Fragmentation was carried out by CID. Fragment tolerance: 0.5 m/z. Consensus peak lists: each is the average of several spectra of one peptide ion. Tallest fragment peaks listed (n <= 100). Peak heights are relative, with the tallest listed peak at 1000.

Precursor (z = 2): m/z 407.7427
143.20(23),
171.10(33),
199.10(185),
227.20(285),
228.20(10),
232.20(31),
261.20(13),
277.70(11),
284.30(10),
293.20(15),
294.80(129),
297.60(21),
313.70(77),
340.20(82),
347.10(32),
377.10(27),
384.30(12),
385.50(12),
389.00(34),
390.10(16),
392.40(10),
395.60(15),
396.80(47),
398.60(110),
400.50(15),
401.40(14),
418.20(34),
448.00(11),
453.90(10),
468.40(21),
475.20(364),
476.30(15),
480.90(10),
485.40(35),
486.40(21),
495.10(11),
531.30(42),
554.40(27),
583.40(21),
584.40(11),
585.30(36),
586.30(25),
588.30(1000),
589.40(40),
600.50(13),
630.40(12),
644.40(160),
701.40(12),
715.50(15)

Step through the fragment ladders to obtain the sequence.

Charge 2+ and m/z 407.7427 put the neutral mass of the precursor at 813.471 Da.

y series, read from the C-terminus, starting from water plus a proton (19.018):
y2 232.20: +213.18 = possibly G + R, or N + V
y3 347.10: +114.90 = D
y4 418.20: +71.10 = A
y5 475.20: +57.00 = G
y6 588.30: +113.10 = L/I
Whole peptide (MH+) minus the last y ion: 226.18 = possibly E + P, or L/I + L/I

b series, N-terminal residue first, counted from a proton (1.007):
b2 227.20: +226.19 = possibly E + P, or L/I + L/I
b3 340.20: +113.00 = L/I
b ion 468.40: +128.20 = possibly K/Q, or A + G
b ion 583.40: +115.00 = D
End of the b ladder to MH+ - H2O: 213.07 = possibly G + R, or N + V

Reading, N- to C-terminus: [gap 226.19]LGAD[gap 213.18] (unresolved stretches are given as masses). Mass does not tell L from I, so L stands for either.

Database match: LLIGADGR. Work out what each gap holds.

Gap 226.19 -> LL (226.168)
Gap 213.18 -> GR (213.123)
Its calculated mass is 813.471 Da, and the precursor gives 813.471.

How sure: very high, 99%
Peaks accounted for: 199.10 is a(2); 227.20 is b(2); 232.20 is y(2); 294.80 is y(6)²⁺; 340.20 is b(3); 347.10 is y(3); 398.60 is precursor-H2O²⁺; 418.20 is y(4); 468.40 is b(5); 475.20 is y(5); 476.30 is y(5) iso1; 583.40 is b(6); 584.40 is b(6) iso1; 588.30 is y(6); 589.40 is y(6) iso1